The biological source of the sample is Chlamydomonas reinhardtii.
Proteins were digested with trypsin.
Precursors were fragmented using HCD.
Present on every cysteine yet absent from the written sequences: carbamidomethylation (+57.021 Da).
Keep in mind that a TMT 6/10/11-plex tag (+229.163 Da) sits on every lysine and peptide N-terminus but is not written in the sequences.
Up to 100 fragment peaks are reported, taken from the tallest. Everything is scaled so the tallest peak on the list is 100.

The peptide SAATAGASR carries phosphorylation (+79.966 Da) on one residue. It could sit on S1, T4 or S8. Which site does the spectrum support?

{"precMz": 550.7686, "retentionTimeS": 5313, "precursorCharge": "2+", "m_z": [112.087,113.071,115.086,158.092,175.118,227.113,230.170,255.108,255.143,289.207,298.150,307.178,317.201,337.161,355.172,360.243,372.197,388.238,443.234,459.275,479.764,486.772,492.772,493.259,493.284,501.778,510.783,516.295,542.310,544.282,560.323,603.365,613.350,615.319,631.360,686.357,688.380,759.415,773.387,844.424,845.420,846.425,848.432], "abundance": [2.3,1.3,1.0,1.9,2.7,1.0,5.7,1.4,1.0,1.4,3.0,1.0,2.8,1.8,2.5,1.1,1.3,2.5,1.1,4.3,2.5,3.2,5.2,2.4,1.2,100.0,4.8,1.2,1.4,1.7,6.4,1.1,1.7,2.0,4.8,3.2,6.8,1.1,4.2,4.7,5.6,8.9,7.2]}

The modified residue is S8: SAATAGAS[+79.9663]R. Judged by b4 at 560.323, b5 at 631.360 and b6 at 688.380, the fit is to S8 and not to T4. There is a fit between b4 at 560.323, b5 at 631.360 and b6 at 688.380 and S8, and none between b4 at 560.323, b5 at 631.360 and b6 at 688.380 and S1.

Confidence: 99%
Assigned peaks: 112.087 [R-17 immonium], 158.092 [y1-17], 175.118 [y1], 230.170 [whole tag], 289.207 [a1], 317.201 [b1], 360.243 [a2], 372.197 [y4-98], 388.238 [b2], 443.234 [y5-98], 459.275 [b3], 501.778 [precursor-98^2], 542.310 [b4-18], 544.282 [y6-98], 560.323 [b4], 603.365 [a5], 613.350 [b5-18], 615.319 [y7-98], 631.360 [b5], 686.357 [y8-98], 688.380 [b6], 759.415 [b7]